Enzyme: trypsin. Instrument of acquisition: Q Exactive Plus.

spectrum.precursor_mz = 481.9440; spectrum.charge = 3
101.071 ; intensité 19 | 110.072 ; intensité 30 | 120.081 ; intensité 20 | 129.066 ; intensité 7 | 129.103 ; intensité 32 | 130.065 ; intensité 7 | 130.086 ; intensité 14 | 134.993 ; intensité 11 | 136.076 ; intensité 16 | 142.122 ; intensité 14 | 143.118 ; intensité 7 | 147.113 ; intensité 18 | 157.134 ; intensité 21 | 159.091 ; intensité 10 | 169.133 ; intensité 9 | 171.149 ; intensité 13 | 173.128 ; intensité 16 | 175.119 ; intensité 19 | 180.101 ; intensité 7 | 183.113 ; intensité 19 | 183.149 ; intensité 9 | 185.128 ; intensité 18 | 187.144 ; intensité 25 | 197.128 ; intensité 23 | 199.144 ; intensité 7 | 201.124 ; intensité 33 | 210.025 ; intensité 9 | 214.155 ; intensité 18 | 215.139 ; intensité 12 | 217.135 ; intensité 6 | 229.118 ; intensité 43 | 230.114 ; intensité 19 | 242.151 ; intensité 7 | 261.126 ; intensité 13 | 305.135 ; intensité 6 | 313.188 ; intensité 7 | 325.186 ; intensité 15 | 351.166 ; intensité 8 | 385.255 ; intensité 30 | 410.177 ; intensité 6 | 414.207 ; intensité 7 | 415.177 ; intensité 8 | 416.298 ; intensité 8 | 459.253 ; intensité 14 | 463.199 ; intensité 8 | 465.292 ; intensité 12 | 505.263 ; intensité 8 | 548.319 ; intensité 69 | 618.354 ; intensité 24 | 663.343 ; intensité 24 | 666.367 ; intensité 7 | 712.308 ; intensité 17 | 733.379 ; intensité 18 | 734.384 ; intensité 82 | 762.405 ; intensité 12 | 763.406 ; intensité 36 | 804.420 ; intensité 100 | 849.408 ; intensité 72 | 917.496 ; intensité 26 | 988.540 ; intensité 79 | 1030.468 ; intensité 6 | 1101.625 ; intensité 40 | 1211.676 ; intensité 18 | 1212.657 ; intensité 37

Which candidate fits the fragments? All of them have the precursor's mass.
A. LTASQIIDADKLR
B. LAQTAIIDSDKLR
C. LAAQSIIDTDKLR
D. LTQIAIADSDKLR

D; LTQIAIADSDKLR.

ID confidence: 0.99
Assignments:
101.07,imm Q
175.12,y1
187.14,a2
197.13,b2-H2O
215.14,b2
313.19,int(QIA)
325.19,b3-H2O
416.30,y3
459.25,y8^2+
618.35,y5
733.38,y6
804.42,y7
917.50,y8
988.54,y9
1101.63,y10
1211.68,y11-H2O
1212.66,y11-NH3